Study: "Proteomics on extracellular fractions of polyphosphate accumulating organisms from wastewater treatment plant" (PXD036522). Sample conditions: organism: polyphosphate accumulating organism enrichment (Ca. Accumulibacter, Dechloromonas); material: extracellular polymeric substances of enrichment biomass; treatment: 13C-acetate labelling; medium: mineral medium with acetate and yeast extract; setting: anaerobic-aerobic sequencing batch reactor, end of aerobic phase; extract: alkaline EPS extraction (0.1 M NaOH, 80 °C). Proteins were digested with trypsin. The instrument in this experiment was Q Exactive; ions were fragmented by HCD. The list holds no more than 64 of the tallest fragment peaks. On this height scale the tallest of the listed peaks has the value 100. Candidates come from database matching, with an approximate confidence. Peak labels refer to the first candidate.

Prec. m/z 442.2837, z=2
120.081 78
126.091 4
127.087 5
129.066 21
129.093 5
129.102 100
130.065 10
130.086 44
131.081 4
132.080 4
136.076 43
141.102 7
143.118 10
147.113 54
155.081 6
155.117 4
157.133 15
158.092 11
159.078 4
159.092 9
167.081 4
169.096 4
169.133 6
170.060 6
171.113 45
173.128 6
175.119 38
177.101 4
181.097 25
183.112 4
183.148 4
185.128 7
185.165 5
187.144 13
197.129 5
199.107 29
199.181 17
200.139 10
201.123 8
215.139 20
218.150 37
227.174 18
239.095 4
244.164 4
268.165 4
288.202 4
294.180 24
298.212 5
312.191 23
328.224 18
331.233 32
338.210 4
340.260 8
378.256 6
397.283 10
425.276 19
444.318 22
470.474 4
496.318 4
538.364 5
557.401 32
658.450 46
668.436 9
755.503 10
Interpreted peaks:
* 129.066 = b2
* 129.102 = y1-H2O
* 130.086 = y1-NH3
* 147.113 = y1
* 200.139 = y2-H2O
* 201.123 = y2-NH3
* 218.150 = y2
* 294.180 = int PTL-H2O
* 298.212 = int ILA
* 312.191 = int PTL
* 328.224 = int TLI
* 331.233 = y3
* 340.260 = int LIL
* 378.256 = y7²⁺
* 425.276 = int PTLI
* 444.318 = y4
* 557.401 = y5
* 658.450 = y6
* 755.503 = y7
Candidate peptides: {"GAPTLILAK": "firm, 99%"}
Calculated monoisotopic mass: 882.5539 Da | Precursor mass error: -1.1 ppm | Share of listed intensity explained: 49% | Cleavages seen: 7 of 8 | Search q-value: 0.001 | Observed mass: 882.553 Da